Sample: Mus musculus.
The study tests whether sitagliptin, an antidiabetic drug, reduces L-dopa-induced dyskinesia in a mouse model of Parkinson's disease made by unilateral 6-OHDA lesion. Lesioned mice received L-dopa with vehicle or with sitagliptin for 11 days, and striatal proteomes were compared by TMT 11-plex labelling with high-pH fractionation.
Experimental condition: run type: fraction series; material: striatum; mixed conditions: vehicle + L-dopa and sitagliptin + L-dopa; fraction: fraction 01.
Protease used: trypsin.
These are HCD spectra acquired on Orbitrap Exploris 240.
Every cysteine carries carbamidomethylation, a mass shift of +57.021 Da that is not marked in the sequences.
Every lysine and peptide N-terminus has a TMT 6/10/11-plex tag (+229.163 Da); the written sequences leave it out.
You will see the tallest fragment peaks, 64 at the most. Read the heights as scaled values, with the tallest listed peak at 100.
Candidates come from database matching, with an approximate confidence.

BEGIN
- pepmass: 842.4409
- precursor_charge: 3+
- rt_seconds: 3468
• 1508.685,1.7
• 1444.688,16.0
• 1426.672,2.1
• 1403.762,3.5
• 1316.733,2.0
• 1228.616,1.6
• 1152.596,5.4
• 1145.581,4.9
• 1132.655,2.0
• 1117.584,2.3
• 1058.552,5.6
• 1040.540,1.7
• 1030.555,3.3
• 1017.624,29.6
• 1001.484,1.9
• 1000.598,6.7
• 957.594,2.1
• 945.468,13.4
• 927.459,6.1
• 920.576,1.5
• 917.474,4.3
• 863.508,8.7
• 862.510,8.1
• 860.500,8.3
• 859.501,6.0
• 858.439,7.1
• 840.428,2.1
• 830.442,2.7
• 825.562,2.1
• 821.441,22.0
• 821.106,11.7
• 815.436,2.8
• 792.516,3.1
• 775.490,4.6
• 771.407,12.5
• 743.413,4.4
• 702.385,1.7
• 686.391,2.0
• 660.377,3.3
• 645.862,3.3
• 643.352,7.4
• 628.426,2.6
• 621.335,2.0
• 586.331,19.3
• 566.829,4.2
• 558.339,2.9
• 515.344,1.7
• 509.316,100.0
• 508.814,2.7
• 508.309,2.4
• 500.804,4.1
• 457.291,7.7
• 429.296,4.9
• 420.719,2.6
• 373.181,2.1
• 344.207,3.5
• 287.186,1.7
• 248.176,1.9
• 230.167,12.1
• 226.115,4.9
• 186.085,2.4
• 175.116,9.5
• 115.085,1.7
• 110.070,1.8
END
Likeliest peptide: GGLEGQSSISM(+15.99)TDPQFLKR - 99%
Calculated monoisotopic mass: 2524.3361 Da
Explained intensity: 83%
Annotation:
  175.116 y1
  792.516 y4
  920.576 y5
  1017.624 y6
  509.316 y6(2+)
  1132.655 y7
  566.829 y7(2+)
  287.186 b1
  344.207 b2
  457.291 b3
  586.331 b4
  643.352 b5
  771.407 b6
  858.439 b7
  945.468 b8
  1058.552 b9
  1145.581 b10
  1508.685 b13
  515.344 y2-17
  628.426 y3-17
  775.490 y4-17
  1000.598 y6-17
  500.804 y6-17(2+)
  1316.733 y9-64
  1403.762 y10-64
  840.428 b7-18
  927.459 b8-18
  1040.540 b9-18
  1228.616 b11-64
  1444.688 b13-64
  429.296 a3
  558.339 a4
  743.413 a6
  830.442 a7
  917.474 a8
  1030.555 a9
  1117.584 a10
  821.106 precursor-64(3+)
  186.085 internal GQ
  226.115 internal PQ
  373.181 internal PQF
  230.167 tag ion
  821.441 precursor-64(3+) M+1